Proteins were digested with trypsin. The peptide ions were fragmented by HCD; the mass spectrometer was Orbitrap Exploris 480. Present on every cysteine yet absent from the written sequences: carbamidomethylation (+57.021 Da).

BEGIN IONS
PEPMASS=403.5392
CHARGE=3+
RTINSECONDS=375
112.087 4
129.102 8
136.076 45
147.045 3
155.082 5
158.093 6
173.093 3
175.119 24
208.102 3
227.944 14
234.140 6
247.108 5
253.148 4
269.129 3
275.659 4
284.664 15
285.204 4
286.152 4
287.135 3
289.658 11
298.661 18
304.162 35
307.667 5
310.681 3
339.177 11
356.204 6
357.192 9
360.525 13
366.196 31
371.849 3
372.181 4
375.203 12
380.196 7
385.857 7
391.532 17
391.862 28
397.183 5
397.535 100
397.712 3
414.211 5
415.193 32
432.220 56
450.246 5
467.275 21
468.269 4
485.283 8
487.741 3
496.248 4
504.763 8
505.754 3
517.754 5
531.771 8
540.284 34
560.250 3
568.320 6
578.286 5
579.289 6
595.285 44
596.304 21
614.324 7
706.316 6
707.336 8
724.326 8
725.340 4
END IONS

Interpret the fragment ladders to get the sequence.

Given a precursor m/z of 403.5392 and a charge of 3+, the neutral mass equals 1207.596 Da.

Here is the y series, read from the C-terminus and starting from water plus a proton (19.018):
y1 175.119: +156.101 = R
y2 304.162: +129.043 = E
y3 432.220: +128.058 = Q
y4 595.285: +163.065 = Y
y5 724.326: +129.041 = E
Remainder from the last y ion to MH+: 484.28 = an unread stretch

b ions read from the N-terminal end; the starting point is a proton (1.007):
b ion 357.192: +356.185 = an unread stretch
b ion 485.283: +128.091 = K
b ion 614.324: +129.041 = E

So far the sequence reads [gap 356.185]KEYQER, with masses in place of the unread parts.

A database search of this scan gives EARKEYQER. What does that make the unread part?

The gap of 356.185 is EAR, calculated 356.181.
Whole peptide: calculated 1207.595 Da, measured 1207.596.

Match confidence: high
Matched peaks: 397.54 = p-H2O(3+) | 432.22 = y3 | 136.08 = Imm-Y | 595.29 = y4 | 304.16 = y2 | 540.28 = y8(2+) | 415.19 = y3-NH3 | 175.12 = y1 | 467.28 = b4-H2O | 298.66 = b5-H2O(2+) | 360.53 = y8(3+) | 339.18 = b3-H2O | 357.19 = b3 | 504.76 = y7(2+) | 485.28 = b4 | 724.33 = y5 | 531.77 = y8-NH3(2+) | 380.20 = b6-H2O(2+) | 614.32 = b5 | 234.14 = b4-H2O(2+) | 158.09 = y1-NH3 | 706.32 = y5-H2O | 414.21 = y3-H2O | 307.67 = b5(2+) | 517.75 = b8(2+) | 285.20 = internal RK | 112.09 = Imm-R-NH3 | 286.15 = y2-H2O | 496.25 = y7-NH3(2+) | 208.10 = y3-NH3(2+) | 173.09 = a2 | 287.14 = y2-NH3